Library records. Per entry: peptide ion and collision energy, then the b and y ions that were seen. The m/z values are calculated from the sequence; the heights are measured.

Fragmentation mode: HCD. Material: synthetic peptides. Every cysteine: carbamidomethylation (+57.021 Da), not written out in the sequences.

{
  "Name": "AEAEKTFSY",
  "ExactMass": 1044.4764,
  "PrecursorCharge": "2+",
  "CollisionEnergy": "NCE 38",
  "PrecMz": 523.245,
  "peak_list": {"182.0812": [64, "y1"],"201.0870": [100, "b2"],"269.1132": [37, "y2"],"272.1241": [13, "b3"],"323.1658": [3, "y5++"],"401.1667": [4, "b4"],"517.2293": [1, "y4"],"529.2617": [2, "b5"],"630.3093": [4, "b6"],"645.3243": [12, "y5"],"774.3668": [4, "y6"],"845.4039": [7, "y7"]}
}

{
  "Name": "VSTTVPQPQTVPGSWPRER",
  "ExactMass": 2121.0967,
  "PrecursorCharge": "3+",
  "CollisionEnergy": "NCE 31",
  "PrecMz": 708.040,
  "peak_list": {"175.1190": [5, "y1"],"187.1077": [5, "b2"],"372.2010": [2, "y5++"],"389.2031": [5, "b4"],"488.2715": [1, "b5"],"492.7541": [2, "y8++"],"557.3154": [1, "y4"],"592.8122": [1, "y10++"],"705.3679": [42, "y12++"],"743.3947": [2, "y5"],"769.3972": [3, "y13++"],"817.9235": [100, "y14++"],"867.4577": [6, "y15++"],"917.9816": [5, "y16++"],"968.5054": [6, "y17++"],"984.5010": [5, "y8"],"1012.0214": [6, "y18++"],"1409.7284": [2, "y12"]}
}

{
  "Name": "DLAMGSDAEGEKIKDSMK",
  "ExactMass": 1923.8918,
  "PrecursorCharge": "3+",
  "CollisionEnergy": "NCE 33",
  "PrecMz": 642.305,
  "peak_list": {"147.1128": [20, "y1"],"229.1183": [97, "b2"],"278.1533": [5, "y2"],"300.1554": [47, "b3"],"365.1853": [20, "y3"],"480.2122": [8, "y4"],"518.2788": [5, "y9++"],"582.8001": [3, "y10++"],"608.3073": [12, "y5"],"618.3187": [15, "y11++"],"675.8321": [10, "y12++"],"719.3481": [13, "y13++"],"721.3913": [8, "y6"],"747.8589": [100, "y14++"],"813.3791": [75, "y15++"],"848.8976": [70, "y16++"],"1035.5503": [17, "y9"],"1164.5929": [7, "y10"],"1235.6300": [3, "y11"],"1494.7104": [3, "y14"]}
}

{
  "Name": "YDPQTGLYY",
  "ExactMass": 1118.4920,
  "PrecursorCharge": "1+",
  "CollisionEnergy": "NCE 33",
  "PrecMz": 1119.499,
  "peak_list": {"279.0975": [12, "b2"],"345.1445": [57, "y2"],"376.1503": [7, "b3"],"458.2286": [4, "y3"],"504.2089": [16, "b4"],"605.2566": [27, "b5"],"616.2977": [13, "y5"],"662.2780": [46, "b6"],"775.3621": [100, "b7"],"841.4091": [73, "y7"],"938.4254": [26, "b8"]}
}

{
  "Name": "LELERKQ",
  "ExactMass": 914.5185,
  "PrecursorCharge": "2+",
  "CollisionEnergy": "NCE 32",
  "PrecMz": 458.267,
  "peak_list": {"147.0764": [11, "y1"],"243.1339": [36, "b2"],"275.1714": [3, "y2"],"337.2032": [17, "y5++"],"401.7245": [11, "y6++"],"431.2725": [12, "y3"],"560.3151": [27, "y4"],"673.3992": [100, "y5"],"769.4567": [8, "b6"],"802.4418": [44, "y6"]}
}

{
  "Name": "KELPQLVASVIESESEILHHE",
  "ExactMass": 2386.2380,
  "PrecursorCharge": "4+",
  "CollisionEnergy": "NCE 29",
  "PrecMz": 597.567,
  "peak_list": {"148.0604": [9, "y1"],"258.1448": [10, "b2"],"285.1194": [10, "y2"],"298.6738": [22, "b5++"],"355.2158": [26, "b6++"],"371.2289": [24, "b3"],"404.7500": [16, "b7++"],"422.1783": [16, "y3"],"432.7141": [3, "y7++"],"440.2686": [5, "b8++"],"441.5456": [2, "y11+++"],"468.2816": [7, "b4"],"474.5684": [1, "y12+++"],"483.7846": [2, "b9++"],"535.2623": [15, "y4"],"540.7515": [13, "y9++"],"560.2809": [1, "y15+++"],"596.3402": [70, "b5"],"597.9756": [8, "y16+++"],"605.2728": [20, "y10++"],"648.3464": [10, "y5"],"661.8148": [62, "y11++"],"673.0128": [2, "y18+++"],"709.4243": [82, "b6"],"711.3490": [17, "y12++"],"754.8650": [49, "y13++"],"777.3890": [6, "y6"],"790.3835": [100, "y14++"],"808.4927": [15, "b7"],"839.9178": [25, "y15++"],"864.4210": [15, "y7"],"879.5298": [4, "b8"],"896.4598": [8, "y16++"],"966.5618": [3, "b9"],"993.4636": [7, "y8"],"1065.6302": [2, "b10"],"1080.4956": [25, "y9"],"1209.5382": [15, "y10"],"1322.6223": [6, "y11"]}
}

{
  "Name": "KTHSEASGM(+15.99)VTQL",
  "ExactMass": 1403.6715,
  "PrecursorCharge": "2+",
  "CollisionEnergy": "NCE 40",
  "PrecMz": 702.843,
  "peak_list": {"132.1019": [31, "y1"],"230.1499": [9, "b2"],"260.1605": [34, "y2"],"361.2082": [14, "y3"],"367.2088": [22, "b3"],"399.6907": [51, "b8++"],"454.2408": [10, "b4"],"473.2084": [100, "b9++"],"522.7426": [9, "b10++"],"583.2834": [20, "b5"],"654.3206": [24, "b6"],"741.3526": [18, "b7"],"751.3655": [7, "y7"],"798.3741": [69, "b8"],"945.4095": [62, "b9"],"1044.4779": [18, "b10"],"1145.5255": [6, "b11"]}
}

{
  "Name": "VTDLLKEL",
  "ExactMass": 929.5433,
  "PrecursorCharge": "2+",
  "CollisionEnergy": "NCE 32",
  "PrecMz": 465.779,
  "peak_list": {"132.1019": [13, "y1"],"201.1234": [78, "b2"],"261.1445": [4, "y2"],"308.2074": [1, "y5++"],"316.1503": [24, "b3"],"389.2395": [100, "y3"],"416.2448": [4, "y7++"],"429.2344": [8, "b4"],"502.3235": [41, "y4"],"542.3184": [3, "b5"],"615.4076": [25, "y5"],"670.4134": [3, "b6"],"730.4345": [65, "y6"],"799.4560": [6, "b7"],"831.4822": [52, "y7"]}
}

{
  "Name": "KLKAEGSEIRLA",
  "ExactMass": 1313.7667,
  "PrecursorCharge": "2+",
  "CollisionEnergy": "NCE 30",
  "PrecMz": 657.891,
  "peak_list": {"203.1390": [2, "y2"],"242.1863": [23, "b2"],"359.2401": [5, "y3"],"370.2813": [14, "b3"],"441.3184": [7, "b4"],"472.3242": [24, "y4"],"537.3011": [100, "y10++"],"556.8248": [12, "b10++"],"570.3610": [10, "b5"],"593.8431": [23, "y11++"],"601.3668": [4, "y5"],"613.3668": [7, "b11++"],"627.3824": [2, "b6"],"688.3988": [7, "y6"],"714.4145": [2, "b7"],"745.4203": [46, "y7"],"843.4570": [6, "b8"],"874.4629": [53, "y8"],"945.5000": [86, "y9"],"956.5411": [3, "b9"],"1073.5950": [42, "y10"],"1186.6790": [19, "y11"]}
}

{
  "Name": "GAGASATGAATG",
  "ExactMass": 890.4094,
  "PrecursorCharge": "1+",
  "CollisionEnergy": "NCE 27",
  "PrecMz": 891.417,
  "peak_list": {"257.1244": [12, "b4"],"344.1565": [9, "b5"],"415.1936": [27, "b6"],"477.2303": [70, "y6"],"516.2413": [67, "b7"],"548.2675": [20, "y7"],"573.2627": [33, "b8"],"635.2995": [19, "y8"],"644.2998": [89, "b9"],"715.3369": [100, "b10"],"763.3581": [9, "y10"],"816.3846": [69, "b11"]}
}